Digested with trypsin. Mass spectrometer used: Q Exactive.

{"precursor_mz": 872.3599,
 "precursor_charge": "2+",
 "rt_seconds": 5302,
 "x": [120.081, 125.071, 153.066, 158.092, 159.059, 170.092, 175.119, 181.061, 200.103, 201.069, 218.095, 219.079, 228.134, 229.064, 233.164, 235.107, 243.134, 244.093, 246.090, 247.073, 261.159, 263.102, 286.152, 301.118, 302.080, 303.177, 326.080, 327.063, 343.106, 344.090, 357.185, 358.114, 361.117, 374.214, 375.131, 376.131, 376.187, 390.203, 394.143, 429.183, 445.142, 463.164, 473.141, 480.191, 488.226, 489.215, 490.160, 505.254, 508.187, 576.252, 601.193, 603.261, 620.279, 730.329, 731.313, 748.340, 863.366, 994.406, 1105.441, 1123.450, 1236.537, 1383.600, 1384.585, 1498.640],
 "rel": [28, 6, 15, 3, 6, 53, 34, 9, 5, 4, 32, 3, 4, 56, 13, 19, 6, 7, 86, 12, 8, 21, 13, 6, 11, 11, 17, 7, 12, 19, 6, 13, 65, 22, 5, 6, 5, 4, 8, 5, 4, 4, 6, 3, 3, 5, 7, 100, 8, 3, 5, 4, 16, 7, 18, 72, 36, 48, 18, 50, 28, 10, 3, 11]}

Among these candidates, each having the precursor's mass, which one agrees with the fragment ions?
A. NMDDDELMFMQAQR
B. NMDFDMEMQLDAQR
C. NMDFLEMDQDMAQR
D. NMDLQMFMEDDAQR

NMDFLEMDQDMAQR, listed as C.

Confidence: secure
Peak annotations: 120.08 = immonium F | 158.09 = y1-NH3 | 175.12 = y1 | 200.10 = internal AQ | 218.10 = a2 | 219.08 = internal MD-CO | 229.06 = b2-NH3 | 233.16 = internal FL-CO | 235.11 = internal DF-CO | 243.13 = internal LE | 244.09 = internal DQ | 246.09 = b2 | 247.07 = internal MD | 261.16 = internal FL | 263.10 = internal DF | 286.15 = y2-NH3 | 303.18 = y2 | 343.11 = b3-H2O | 344.09 = b3-NH3 | 357.19 = y3-NH3 | 361.12 = b3 | 374.21 = y3 | 375.13 = internal MDQ | 376.19 = internal DFL | 390.20 = internal FLE | 394.14 = internal MDF | 480.19 = a4 | 488.23 = y4-NH3 | 490.16 = internal MDQD | 505.25 = y4 | 508.19 = b4 | 603.26 = b5-H2O | 620.28 = y5 | 730.33 = y6-H2O | 731.31 = y6-NH3 | 748.34 = y6 | 863.37 = y7 | 994.41 = y8 | 1105.44 = y9-H2O | 1123.45 = y9 | 1236.54 = y10 | 1383.60 = y11 | 1498.64 = y12